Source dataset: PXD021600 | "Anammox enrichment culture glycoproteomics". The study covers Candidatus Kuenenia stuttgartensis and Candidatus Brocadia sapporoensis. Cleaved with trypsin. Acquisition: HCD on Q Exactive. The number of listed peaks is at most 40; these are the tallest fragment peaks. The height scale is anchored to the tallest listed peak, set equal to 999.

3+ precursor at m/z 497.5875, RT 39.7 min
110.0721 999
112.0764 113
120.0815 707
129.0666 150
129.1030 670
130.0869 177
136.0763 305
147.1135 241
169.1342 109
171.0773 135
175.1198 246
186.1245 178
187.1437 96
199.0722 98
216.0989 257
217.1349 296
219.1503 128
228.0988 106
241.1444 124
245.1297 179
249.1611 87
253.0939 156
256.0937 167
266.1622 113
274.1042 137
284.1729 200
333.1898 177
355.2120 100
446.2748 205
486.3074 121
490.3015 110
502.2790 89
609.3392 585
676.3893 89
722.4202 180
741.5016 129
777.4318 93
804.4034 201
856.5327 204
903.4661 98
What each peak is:
147.11,y1 +K
284.17,y2 +H
355.21,y3 +A
502.28,y4 +F
804.40,y8
903.47,y9 +V
216.10,b2 +TN
129.10,y1-H2O
130.09,y1-NH3
266.16,y2-H2O
199.07,b2-NH3
110.07,immonium H
120.08,immonium F
Leading candidate: TNQPFVGSSAFAHK (confidence 99%)
Mods: none
Theoretical neutral mass: 1489.7314 Da
Measured neutral mass: 1489.741 Da
Order not shown by the fragments: T1-N2, Q3-F5, G7-A10